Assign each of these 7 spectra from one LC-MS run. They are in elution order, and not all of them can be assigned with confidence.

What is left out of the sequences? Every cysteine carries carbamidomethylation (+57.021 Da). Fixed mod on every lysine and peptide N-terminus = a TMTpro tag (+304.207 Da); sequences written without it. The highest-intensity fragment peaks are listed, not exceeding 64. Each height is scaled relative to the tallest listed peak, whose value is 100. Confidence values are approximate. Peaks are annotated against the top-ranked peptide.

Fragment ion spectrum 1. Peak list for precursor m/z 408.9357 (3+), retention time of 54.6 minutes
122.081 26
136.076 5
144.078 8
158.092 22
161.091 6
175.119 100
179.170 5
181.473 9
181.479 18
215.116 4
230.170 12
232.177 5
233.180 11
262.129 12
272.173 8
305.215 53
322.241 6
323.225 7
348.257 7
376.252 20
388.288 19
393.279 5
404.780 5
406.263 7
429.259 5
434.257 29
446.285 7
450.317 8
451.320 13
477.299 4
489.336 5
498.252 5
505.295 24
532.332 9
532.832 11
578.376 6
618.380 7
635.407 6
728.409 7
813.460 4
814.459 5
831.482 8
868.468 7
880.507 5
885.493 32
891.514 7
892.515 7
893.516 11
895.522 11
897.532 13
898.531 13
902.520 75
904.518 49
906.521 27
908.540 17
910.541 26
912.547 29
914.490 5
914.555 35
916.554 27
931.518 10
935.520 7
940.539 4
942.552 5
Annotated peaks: none
What it could be: not identified

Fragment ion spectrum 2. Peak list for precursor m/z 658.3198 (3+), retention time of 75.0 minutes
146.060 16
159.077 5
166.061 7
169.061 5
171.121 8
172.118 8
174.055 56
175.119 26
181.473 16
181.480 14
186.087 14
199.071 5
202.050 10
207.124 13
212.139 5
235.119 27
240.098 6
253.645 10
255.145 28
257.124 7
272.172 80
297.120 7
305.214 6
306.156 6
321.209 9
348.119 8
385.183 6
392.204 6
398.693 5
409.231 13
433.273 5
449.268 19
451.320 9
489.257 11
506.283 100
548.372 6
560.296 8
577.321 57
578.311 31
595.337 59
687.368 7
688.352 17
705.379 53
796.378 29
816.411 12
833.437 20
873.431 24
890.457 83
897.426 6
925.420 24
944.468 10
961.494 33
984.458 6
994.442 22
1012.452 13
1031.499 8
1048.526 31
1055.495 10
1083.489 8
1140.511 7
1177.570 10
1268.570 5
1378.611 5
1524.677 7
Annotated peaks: none
What it could be: no confident match

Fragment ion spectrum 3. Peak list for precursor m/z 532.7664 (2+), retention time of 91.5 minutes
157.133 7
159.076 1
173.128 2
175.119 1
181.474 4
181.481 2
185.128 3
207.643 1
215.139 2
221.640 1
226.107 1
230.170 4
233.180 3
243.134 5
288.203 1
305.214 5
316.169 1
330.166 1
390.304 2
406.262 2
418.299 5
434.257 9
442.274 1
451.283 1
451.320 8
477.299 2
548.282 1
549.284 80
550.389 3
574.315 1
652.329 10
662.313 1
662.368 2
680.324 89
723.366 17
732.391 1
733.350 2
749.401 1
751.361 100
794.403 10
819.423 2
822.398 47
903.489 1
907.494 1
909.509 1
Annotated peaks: none
What it could be: no confident match

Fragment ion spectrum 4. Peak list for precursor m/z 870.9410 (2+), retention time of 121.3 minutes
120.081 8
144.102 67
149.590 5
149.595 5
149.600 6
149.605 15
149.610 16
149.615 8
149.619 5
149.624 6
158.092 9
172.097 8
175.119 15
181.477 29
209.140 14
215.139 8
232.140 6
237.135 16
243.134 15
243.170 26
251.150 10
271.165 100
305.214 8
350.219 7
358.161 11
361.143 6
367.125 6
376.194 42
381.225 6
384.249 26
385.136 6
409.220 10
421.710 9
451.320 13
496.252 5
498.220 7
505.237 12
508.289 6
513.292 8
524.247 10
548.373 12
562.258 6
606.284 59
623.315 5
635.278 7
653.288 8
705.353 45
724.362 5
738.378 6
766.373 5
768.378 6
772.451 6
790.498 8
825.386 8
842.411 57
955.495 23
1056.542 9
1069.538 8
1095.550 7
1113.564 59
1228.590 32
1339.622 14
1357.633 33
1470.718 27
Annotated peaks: none
What it could be: none found

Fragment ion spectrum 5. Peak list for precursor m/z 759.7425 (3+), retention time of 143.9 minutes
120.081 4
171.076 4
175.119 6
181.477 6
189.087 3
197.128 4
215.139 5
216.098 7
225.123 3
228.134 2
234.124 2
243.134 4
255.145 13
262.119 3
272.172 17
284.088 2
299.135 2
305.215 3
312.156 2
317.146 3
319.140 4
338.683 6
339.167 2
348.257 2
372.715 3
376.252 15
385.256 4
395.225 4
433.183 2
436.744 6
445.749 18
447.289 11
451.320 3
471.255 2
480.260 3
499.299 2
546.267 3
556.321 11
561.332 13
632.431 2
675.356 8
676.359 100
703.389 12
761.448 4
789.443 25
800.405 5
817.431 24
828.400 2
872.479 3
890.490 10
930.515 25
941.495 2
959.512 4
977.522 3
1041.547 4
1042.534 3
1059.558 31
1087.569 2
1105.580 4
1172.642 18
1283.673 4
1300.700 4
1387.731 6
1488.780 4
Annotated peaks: y(1) +R = 175.119; y(2) +P = 272.172; y(3) +L = 385.256; y(4) +N = 499.299; y(5) +G = 556.321; y(6) +F = 703.389; y(7) +N = 817.431; y(8) +I = 930.515; y(9) +E = 1059.558; y(10) +L = 1172.642; y(11) +Q = 1300.700; y(12) +S = 1387.731; y(13) +T = 1488.780; b(1) +A = 376.252; b(2) +A = 447.289; b(3) +N = 561.332; b(4) +D = 676.359; b(5) +I = 789.443; b(6) +T = 890.490; b(7) +S = 977.522; b(8) +Q = 1105.580; y(2)-NH3 = 255.145; y(7)-NH3 = 800.405; y(9)-H2O = 1041.547; y(9)-NH3 = 1042.534; y(11)-NH3 = 1283.673; b(6)-H2O = 872.479; b(7)-H2O = 959.512; b(8)-H2O = 1087.569; a(1) = 348.257; a(5) = 761.448; TS-H2O internal = 171.076; TS internal = 189.087; IT-H2O internal = 197.128; IT internal = 215.139; SQ internal = 216.098; LE-H2O internal = 225.123; IN internal = 228.134; NF-CO internal = 234.124; LE internal = 243.134; NF internal = 262.119; TSQ-H2O internal = 299.135; TSQ internal = 317.146; NFG internal = 319.140; NFGN internal = 433.183; imm. F = 120.081; whole tag = 305.215
What it could be:
#1 AANDITSQLEINFGNLPR	0.90
Theoretical neutral mass: 2276.2085 Da; Precursor error: -1.3 ppm

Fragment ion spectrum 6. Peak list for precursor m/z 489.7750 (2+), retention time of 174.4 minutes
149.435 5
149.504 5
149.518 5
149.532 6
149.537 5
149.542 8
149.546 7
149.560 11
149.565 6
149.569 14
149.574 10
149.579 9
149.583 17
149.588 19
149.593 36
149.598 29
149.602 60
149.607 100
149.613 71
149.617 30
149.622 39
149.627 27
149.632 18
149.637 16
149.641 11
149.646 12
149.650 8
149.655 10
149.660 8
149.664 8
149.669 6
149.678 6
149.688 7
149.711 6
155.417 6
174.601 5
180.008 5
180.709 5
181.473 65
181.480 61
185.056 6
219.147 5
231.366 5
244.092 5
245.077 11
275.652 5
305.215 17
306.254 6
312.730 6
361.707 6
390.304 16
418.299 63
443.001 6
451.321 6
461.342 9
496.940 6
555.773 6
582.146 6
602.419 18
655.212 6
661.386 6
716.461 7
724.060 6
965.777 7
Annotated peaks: none
What it could be: no reliable match

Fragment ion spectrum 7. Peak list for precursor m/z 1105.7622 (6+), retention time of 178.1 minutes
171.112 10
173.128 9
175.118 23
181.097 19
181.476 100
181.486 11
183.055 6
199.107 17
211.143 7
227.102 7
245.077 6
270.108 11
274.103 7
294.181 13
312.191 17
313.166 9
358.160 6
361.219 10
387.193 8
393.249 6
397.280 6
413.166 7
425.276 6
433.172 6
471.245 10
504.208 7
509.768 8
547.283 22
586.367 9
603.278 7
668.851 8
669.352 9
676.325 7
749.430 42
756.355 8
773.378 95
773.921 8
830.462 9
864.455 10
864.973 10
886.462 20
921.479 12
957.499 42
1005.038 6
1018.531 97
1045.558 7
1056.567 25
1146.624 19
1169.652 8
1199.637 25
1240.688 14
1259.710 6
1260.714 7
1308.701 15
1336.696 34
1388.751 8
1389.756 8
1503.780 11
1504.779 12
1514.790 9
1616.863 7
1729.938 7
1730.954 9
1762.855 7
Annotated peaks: none
What it could be: not identified

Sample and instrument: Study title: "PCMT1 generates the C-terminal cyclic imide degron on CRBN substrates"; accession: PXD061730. Organisms in this study: Homo sapiens and Mus musculus. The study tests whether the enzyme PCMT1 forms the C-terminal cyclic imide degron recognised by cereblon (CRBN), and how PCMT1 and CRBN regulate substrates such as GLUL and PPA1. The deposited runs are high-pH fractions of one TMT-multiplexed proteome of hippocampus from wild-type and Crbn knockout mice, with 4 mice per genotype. Sample conditions: run type: fraction series; material: hippocampus; tmt channels: wild type and Crbn knockout mice (4 each); fraction: 14. Peptides were generated by digestion with trypsin. MS instrument: Orbitrap Eclipse | fragmentation: HCD.